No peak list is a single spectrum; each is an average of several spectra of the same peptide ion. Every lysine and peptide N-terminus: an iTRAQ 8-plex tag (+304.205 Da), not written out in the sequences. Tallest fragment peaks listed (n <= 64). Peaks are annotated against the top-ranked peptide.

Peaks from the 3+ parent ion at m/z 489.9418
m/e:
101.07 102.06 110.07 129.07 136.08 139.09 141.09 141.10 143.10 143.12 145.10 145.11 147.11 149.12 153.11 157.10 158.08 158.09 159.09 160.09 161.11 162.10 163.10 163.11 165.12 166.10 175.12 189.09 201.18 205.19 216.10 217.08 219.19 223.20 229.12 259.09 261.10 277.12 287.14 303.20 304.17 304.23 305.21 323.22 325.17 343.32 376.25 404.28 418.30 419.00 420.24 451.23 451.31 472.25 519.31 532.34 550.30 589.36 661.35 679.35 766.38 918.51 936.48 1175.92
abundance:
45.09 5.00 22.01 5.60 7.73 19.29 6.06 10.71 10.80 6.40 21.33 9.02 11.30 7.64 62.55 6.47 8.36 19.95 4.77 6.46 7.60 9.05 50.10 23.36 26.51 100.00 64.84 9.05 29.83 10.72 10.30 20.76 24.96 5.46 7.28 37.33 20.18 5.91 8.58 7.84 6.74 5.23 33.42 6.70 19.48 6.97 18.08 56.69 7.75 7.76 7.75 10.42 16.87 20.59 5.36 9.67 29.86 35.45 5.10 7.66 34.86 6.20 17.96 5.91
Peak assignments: 175.12 is y1 +R | 304.17 is y2 +E | 451.23 is y3 +F | 550.30 is y4 +V | 679.35 is y5 +E | 766.38 is y6 +S | 936.48 is y8 +GL | 404.28 is b1 +V | 532.34 is b2 +Q | 589.36 is b3 +G | 918.51 is b6 +LSE | 158.09 is y1-NH3 | 287.14 is y2-NH3 | 661.35 is y5-H2O | 101.07 is imm. Q | 102.06 is imm. E | 305.21 is whole tag
Best match: VQGLSEVFER, confident
Modifications: only the fixed ones | Calculated monoisotopic mass: 1466.8036 Da | Bonds covered: 9 of 9 | Source protein: Ribosomal protein S12 methylthiotransferase accessory factor YcaO (ycaO, P75838) | Position in protein: 194-203 | Species: Escherichia coli | Residues whose order the peaks leave open: none

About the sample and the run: Biological source: Escherichia coli. Frag. method: HCD.